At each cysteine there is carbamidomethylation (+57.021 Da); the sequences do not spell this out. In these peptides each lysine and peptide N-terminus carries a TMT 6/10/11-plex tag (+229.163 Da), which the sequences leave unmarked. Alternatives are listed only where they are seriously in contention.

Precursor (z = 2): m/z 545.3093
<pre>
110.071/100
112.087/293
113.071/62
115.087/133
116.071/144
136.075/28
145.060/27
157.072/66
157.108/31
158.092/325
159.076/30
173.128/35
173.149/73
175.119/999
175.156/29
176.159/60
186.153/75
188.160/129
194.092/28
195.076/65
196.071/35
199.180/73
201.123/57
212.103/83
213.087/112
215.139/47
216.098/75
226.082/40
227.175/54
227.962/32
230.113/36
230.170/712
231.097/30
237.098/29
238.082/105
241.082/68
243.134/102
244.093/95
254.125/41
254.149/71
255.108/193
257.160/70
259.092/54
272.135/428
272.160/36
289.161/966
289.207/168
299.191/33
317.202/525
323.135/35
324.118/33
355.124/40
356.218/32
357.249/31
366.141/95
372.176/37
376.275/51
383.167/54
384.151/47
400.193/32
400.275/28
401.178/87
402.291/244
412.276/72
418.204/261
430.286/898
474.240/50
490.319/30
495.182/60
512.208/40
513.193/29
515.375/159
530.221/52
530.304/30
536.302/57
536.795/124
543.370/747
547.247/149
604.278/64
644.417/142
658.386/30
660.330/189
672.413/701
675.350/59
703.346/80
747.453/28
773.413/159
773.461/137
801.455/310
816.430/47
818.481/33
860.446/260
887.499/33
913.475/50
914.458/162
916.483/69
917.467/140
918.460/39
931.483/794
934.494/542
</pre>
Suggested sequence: SLIEENR
Conf.: 95%
Modifications: only the fixed ones | Backbone bonds with an ion: 6 of 6 | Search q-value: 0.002 | Order taken from the database: none
Peaks accounted for: imm(R-NH3) at 112.087 | y1-H2O at 157.108 | y1-NH3 at 158.092 | y1 at 175.119 | internal LI-CO at 199.180 | internal IE-CO at 215.139 | internal EN-CO at 216.098 | internal EN-H2O at 226.082 | internal LI at 227.175 | tag ion at 230.170 | internal EE-CO at 231.097 | internal EE-H2O at 241.082 | internal IE at 243.134 | internal EN at 244.093 | internal EE at 259.092 | y2-NH3 at 272.135 | y2 at 289.161 | a1 at 289.207 | b1 at 317.202 | internal LIE at 356.218 | internal IEE at 372.176 | y3-H2O at 400.193 | y3-NH3 at 401.178 | a2 at 402.291 | b2-H2O at 412.276 | y3 at 418.204 | b2 at 430.286 | a3 at 515.375 | y4-NH3 at 530.221 | prec-H2O^2 at 536.302 | prec-NH3^2 at 536.795 | b3 at 543.370 | y4 at 547.247 | a4 at 644.417 | y5 at 660.330 | b4 at 672.413 | y6 at 773.413 | a5 at 773.461 | b5 at 801.455

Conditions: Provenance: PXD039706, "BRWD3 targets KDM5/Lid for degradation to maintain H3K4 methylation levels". Sample source (organism): Drosophila melanogaster. The sample: material: embryos; time: 18-24 h after egg laying; extract: anti-HA immunoprecipitation; mixed conditions: BRWD3-HA IP and Oregon-R control IP, 3 replicates each. Proteolysis: trypsin. Measured on Orbitrap Fusion (HCD).